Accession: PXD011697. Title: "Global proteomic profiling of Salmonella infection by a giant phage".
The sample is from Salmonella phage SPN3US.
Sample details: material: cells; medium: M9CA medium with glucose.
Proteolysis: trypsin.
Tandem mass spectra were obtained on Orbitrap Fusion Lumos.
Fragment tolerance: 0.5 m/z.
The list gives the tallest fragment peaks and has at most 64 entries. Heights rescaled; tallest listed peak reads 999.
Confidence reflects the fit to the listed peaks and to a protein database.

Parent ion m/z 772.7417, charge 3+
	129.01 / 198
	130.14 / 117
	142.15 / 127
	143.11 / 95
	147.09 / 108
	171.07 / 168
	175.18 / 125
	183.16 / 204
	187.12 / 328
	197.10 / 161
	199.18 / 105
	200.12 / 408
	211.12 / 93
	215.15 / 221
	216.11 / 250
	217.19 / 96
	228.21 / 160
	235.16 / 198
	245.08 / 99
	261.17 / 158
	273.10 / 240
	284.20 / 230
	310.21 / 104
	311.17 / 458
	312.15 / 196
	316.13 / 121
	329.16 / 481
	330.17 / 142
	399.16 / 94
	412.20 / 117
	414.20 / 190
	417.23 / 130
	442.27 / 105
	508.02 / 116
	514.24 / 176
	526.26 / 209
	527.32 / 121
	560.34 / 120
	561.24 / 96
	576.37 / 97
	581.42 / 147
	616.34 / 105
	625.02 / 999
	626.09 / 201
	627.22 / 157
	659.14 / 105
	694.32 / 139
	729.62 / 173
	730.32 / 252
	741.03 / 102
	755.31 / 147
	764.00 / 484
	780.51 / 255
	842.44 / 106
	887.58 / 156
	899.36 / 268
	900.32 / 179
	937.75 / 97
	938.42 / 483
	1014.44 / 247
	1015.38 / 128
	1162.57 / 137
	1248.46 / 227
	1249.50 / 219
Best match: ITNITDVTPIPHNGC(+57.02)RPPK(+58.01)K [favoured]
Ion assignments: 147.09 [y(1)]; 1014.44 [y(8)]; 576.37 [y(9)(2+)]; 1248.46 [y(10)]; 625.02 [y(10)(2+)]; 730.32 [y(12)(2+)]; 780.51 [y(13)(2+)]; 887.58 [y(15)(2+)]; 215.15 [b(2)]; 329.16 [b(3)]; 442.27 [b(4)]; 129.01 [y(1)-H2O]; 316.13 [y(2)-NH3]; 412.20 [y(3)-H2O]; 197.10 [b(2)-H2O]; 311.17 [b(3)-H2O]; 187.12 [a(2)]; 938.42 [y(16)(2+) or b(9)-NH3]; 1015.38 [y(8) M+1]; 1249.50 [y(10) M+1]